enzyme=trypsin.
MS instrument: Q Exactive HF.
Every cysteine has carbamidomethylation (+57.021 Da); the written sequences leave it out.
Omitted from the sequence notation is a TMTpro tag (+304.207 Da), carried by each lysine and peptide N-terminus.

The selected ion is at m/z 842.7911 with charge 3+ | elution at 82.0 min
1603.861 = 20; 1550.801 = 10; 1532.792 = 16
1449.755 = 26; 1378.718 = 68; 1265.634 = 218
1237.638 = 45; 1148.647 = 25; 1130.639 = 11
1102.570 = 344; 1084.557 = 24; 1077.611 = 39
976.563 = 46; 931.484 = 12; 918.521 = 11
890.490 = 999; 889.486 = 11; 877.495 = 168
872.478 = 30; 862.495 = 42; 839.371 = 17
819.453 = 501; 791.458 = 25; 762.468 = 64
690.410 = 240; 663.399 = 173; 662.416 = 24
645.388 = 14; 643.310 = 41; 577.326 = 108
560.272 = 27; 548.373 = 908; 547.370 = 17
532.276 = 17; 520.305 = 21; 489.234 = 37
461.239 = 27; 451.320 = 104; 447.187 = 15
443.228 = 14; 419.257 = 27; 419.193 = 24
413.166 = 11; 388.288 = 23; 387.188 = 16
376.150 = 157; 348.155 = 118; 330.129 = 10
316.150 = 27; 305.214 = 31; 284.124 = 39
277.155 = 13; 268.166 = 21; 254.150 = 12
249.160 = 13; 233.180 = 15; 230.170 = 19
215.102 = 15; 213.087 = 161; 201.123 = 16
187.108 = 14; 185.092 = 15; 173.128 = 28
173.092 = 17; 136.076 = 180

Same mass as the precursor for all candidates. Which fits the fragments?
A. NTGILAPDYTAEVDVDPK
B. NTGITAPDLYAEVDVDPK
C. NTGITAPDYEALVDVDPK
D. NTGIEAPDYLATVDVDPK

Choice D, NTGIEAPDYLATVDVDPK.

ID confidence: confident, 99%
Fragment assignments: 136.08 (Imm-Y) | 173.09 (internal-AT) | 173.13 (internal-TV-CO) | 185.09 (internal-PD-CO) | 187.11 (internal-VD-CO) | 201.12 (internal-TV) | 213.09 (internal-PD) | 215.10 (internal-VD) | 249.16 (internal-YL-CO) | 277.16 (internal-YL) | 284.12 (internal-APD) | 305.21 (intact tag) | 316.15 (internal-TVD) | 330.13 (internal-DVD) | 376.15 (internal-PDY) | 387.19 (internal-ATVD) | 413.17 (internal-EAPD) | 419.26 (b1) | 447.19 (internal-APDY) | 451.32 (y1) | 489.23 (internal-PDYL) | 520.31 (b2) | 548.37 (y2) | 560.27 (internal-PDYLA) | 577.33 (b3) | 645.39 (y3-H2O) | 662.42 (a4) | 663.40 (y3) | 690.41 (b4) | 762.47 (y4) | 791.46 (a5) | 819.45 (b5) | 862.50 (a6) | 872.48 (b6-H2O) | 877.50 (y5) | 890.49 (b6) | 976.56 (y6) | 1077.61 (y7) | 1084.56 (b8-H2O) | 1102.57 (b8) | 1130.64 (y8-H2O) | 1148.65 (y8) | 1237.64 (a9) | 1265.63 (b9) | 1378.72 (b10) | 1449.76 (b11) | 1532.79 (b12-H2O) | 1550.80 (b12)